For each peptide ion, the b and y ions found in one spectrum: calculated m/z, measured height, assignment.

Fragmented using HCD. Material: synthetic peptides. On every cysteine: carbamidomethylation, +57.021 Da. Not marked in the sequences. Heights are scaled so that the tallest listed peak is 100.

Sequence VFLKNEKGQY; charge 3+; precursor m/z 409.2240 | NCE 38
182.081 <100%> "y1"
247.144 <51%> "b2"
310.140 <21%> "y2"
360.228 <3%> "b3"
367.161 <5%> "y3"
433.722 <45%> "y7++"
495.256 <80%> "y4"
563.798 <2%> "y9++"
602.366 <2%> "b5"
624.299 <26%> "y5"
731.409 <3%> "b6"
738.342 <55%> "y6"
866.437 <44%> "y7"
979.521 <4%> "y8"

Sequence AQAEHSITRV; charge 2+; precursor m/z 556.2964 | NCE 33
118.086 <1%> "y1"
200.103 <69%> "b2"
271.140 <27%> "b3"
274.187 <4%> "y2"
356.709 <33%> "y6++"
375.235 <11%> "y3"
400.183 <7%> "b4"
421.230 <8%> "y7++"
456.749 <40%> "y8++"
488.319 <16%> "y4"
497.757 <12%> "b9++"
520.778 <12%> "y9++"
537.242 <10%> "b5"
575.351 <66%> "y5"
624.274 <7%> "b6"
712.410 <75%> "y6"
737.358 <2%> "b7"
838.405 <1%> "b8"
841.453 <36%> "y7"
912.490 <100%> "y8"
1040.548 <1%> "y9"

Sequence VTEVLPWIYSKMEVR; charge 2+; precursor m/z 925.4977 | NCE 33
175.119 <4%> "y1"
201.123 <8%> "b2"
274.187 <6%> "y2"
330.166 <36%> "b3"
429.234 <20%> "b4"
513.276 <1%> "y8++"
534.270 <3%> "y4"
542.318 <3%> "b5"
606.316 <4%> "y9++"
654.842 <25%> "y10++"
662.365 <2%> "y5"
711.384 <6%> "y11++"
749.397 <6%> "y6"
760.918 <1%> "y12++"
825.440 <2%> "y13++"
825.451 <2%> "b7"
875.963 <2%> "y14++"
912.461 <17%> "y7"
1025.545 <12%> "y8"
1211.624 <7%> "y9"
1308.677 <100%> "y10"
1421.761 <11%> "y11"
1520.829 <2%> "y12"
1649.872 <2%> "y13"

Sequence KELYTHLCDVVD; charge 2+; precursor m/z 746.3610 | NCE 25
134.045 <1%> "y1"
233.113 <11%> "y2"
258.145 <2%> "b2"
332.182 <1%> "y3"
371.229 <3%> "b3"
447.209 <1%> "y4"
523.260 <4%> "b8++"
534.292 <3%> "b4"
580.774 <45%> "b9++"
607.239 <2%> "y5"
630.308 <100%> "b10++"
635.340 <3%> "b5"
679.842 <70%> "b11++"
720.323 <2%> "y6"
772.399 <4%> "b6"
857.382 <4%> "y7"
885.483 <7%> "b7"
958.430 <3%> "y8"
1045.514 <3%> "b8"
1121.493 <2%> "y9"
1160.541 <5%> "b9"
1234.577 <2%> "y10"
1259.609 <9%> "b10"
1363.620 <2%> "y11"

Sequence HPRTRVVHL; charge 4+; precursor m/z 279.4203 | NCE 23
132.102 <27%> "y1"
249.817 <3%> "b6+++"
269.161 <3%> "y2"
282.840 <14%> "b7+++"
324.688 <21%> "b5++"
326.538 <80%> "y8+++"
328.526 <36%> "b8+++"
374.222 <20%> "b6++"
423.756 <100%> "b7++"

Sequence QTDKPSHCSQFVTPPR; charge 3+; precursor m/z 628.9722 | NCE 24
230.114 <10%> "b2"
369.224 <61%> "y3"
470.272 <100%> "y4"
477.709 <11%> "b8++"
521.225 <17%> "b9++"
546.269 <26%> "y9++"
569.341 <85%> "y5"
585.254 <37%> "b10++"
614.798 <12%> "y10++"
658.788 <44%> "b11++"
706.841 <89%> "y12++"
708.322 <16%> "b12++"
716.409 <79%> "y6"
758.846 <17%> "b13++"
770.888 <17%> "y13++"
807.372 <44%> "b14++"
828.402 <58%> "y14++"
844.468 <13%> "y7"
878.925 <13%> "y15++"
931.500 <48%> "y8"
1091.530 <12%> "y9"